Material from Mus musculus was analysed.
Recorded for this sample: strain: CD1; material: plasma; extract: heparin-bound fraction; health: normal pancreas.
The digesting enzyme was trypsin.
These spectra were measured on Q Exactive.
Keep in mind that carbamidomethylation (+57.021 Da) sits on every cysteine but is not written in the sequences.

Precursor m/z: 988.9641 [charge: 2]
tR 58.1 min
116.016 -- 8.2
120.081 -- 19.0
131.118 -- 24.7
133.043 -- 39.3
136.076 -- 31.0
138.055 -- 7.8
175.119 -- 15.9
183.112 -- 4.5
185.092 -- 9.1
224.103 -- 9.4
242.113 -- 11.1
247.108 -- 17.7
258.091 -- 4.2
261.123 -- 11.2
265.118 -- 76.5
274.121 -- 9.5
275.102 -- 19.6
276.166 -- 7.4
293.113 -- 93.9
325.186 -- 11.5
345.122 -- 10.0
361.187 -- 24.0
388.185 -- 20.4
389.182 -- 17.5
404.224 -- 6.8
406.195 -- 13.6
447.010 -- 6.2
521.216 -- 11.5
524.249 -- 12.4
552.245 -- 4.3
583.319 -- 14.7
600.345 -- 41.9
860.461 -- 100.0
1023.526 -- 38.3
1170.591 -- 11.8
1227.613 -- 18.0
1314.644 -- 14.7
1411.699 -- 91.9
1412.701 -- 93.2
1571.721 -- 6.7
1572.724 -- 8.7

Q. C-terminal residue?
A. Arginine [R].

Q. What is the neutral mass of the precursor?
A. It comes to 1975.914 Da, via (m/z − 1.00728) × 2.

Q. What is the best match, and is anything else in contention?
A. EYLCPSGFYPYPVQTR, probability 99%

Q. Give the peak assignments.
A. y1 at 175.119, y2 at 276.166, y3 at 404.224, y5 at 600.345, y7 at 860.461, y8 at 1023.526, y9 at 1170.591, y10 at 1227.613, y11 at 1314.644, y12 at 1411.699, y13 at 1571.721, b2 at 293.113, b3 at 406.195, y5-NH3 at 583.319, b2-H2O at 275.102, b3-H2O at 388.185, a2 at 265.118, int PS at 185.092, int PSG-H2O at 224.103, int PSG at 242.113, int CP at 258.091, int YP at 261.123, int LC at 274.121, int PVQ at 325.186, int CPS at 345.122, int PSGF at 389.182, int PSGFY at 552.245, imm(F) at 120.081, imm(C(cam)) at 133.043, imm(Y) at 136.076, y12 M+1 at 1412.701, y13 M+1 at 1572.724

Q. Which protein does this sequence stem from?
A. Complement factor B (Cfb, P04186), residues 56 to 71 (shared; other genes: 1).

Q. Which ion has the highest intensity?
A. m/z 860.461 = y7; the last 7 residues (PYPVQTR), charge 1+.